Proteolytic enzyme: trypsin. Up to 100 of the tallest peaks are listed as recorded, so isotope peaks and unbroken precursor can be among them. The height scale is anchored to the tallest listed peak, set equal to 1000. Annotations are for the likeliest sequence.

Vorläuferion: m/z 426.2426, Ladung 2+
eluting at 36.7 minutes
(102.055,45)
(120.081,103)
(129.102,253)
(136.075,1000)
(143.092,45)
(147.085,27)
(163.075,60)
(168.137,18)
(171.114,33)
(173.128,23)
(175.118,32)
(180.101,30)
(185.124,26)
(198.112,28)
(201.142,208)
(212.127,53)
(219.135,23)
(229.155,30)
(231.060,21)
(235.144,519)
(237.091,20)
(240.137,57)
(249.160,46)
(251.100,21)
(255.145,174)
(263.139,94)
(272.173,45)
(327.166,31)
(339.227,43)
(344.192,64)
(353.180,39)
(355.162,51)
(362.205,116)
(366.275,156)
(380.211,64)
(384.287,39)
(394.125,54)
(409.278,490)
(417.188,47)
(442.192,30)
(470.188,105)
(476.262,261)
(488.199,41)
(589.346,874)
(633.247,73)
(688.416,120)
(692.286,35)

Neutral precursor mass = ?
M = (m/z − 1.00728) × 2 = 850.471 Da.

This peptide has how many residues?
Residues: 7.

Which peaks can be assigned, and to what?
* 175.118 = y1
* 272.173 = y2
* 476.262 = y4
* 589.346 = y5
* 688.416 = y6
* 263.139 = b2
* 255.145 = y2-17
* 235.144 = a2
* 171.114 = internal LG
* 120.081 = Imm-F
* 136.075 = Imm-Y

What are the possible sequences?
1. YVLGFPR 98%